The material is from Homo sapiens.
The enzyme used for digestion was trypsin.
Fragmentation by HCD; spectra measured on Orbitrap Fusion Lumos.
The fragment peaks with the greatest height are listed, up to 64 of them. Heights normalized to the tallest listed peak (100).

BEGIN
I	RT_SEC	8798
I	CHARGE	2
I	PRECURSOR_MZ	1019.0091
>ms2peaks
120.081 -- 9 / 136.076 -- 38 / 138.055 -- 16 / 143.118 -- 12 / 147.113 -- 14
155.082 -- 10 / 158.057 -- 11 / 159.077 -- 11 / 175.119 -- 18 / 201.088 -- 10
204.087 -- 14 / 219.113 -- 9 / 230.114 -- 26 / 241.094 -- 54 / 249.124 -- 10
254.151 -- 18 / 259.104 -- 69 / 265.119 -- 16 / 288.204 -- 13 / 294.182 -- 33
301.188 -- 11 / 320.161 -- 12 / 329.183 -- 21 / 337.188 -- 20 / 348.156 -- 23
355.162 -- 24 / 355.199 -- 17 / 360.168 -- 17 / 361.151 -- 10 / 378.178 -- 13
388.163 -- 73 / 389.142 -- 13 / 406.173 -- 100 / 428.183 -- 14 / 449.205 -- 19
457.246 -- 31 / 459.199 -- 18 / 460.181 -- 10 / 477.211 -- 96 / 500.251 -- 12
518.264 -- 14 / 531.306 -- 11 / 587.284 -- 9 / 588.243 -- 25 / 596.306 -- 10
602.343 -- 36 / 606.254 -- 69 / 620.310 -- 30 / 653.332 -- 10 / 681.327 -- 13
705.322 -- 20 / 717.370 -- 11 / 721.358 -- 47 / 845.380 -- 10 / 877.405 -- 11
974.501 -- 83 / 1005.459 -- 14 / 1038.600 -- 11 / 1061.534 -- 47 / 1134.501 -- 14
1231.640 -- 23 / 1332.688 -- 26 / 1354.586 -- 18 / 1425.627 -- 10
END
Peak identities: 406.17: b3, 477.21: b4, 974.50: y8, 388.16: b3-H2O, 259.10: b2, 606.25: b5, 241.09: b2-H2O, 721.36: y5, 1061.53: y9, 136.08: imm Y, 294.18: y2, 457.25: y3, 620.31: y4, 1332.69: y12, 588.24: b5-H2O, 1231.64: y11, 348.16: int(FAE), 705.32: b6, 449.21: int(TFAE), 459.20: b4-H2O, 254.15: int(PGV), 355.20: int(GLSP), 265.12: int(TY), 147.11: y1, 518.26: int(PGVTY), 428.18: int(TYY), 681.33: int(PGVTYY), 378.18: a3, 320.16: int(TFA), 158.06: b1, 159.08: int(TG), 249.12: int(TF), 460.18: b4-NH3, 845.38: b8-H2O, 155.08: int(PG), 201.09: int(AE), 219.11: int(FA), 120.08: imm F
Possible peptides:
#1 [+43.0058]-NTFAEVTGLSPGVTYYFK 90%
Modified residues: carbamylation on the N-terminus | Formula: C95H137N21O29 | Theoretical neutral mass: 2035.9891 Da | Precursor mass error: +7.1 ppm | Explained intensity: 74% | From protein: Fibronectin (FN1, P02751) | Location: 959-976 | Species: Homo sapiens | Stretches of unproven order: G8-L9, P11-V13